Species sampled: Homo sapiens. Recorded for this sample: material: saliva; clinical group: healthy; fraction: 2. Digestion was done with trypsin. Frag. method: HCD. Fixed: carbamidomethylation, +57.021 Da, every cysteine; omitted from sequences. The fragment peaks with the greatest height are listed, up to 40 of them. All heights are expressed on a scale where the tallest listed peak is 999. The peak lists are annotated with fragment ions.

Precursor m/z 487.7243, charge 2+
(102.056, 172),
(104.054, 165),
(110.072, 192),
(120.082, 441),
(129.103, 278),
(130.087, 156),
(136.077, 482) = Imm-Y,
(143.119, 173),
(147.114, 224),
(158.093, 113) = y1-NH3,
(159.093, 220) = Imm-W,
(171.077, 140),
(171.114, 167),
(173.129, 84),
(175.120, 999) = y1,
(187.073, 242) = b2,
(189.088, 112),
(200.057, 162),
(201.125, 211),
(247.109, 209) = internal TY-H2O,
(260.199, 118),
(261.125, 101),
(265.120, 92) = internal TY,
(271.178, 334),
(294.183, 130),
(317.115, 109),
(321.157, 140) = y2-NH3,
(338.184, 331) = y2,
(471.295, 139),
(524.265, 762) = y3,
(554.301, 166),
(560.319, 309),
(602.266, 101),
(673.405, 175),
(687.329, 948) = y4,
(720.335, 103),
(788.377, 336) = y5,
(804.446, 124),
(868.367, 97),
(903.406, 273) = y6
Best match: AN[Deamidated]TYWYR
Confidence: very high, 99%
Not ruled out: none found
Modified residues: deamidation on N2
Calculated monoisotopic mass: 973.4294 Da
Precursor mass error: +4.8 ppm
Intensity explained: 52%
Bonds covered: 6 of 6
Protein: Alpha-2-macroglobulin-like protein 1 (A2ML1, A8K2U0)
Taxon: Homo sapiens
Order taken from the database: none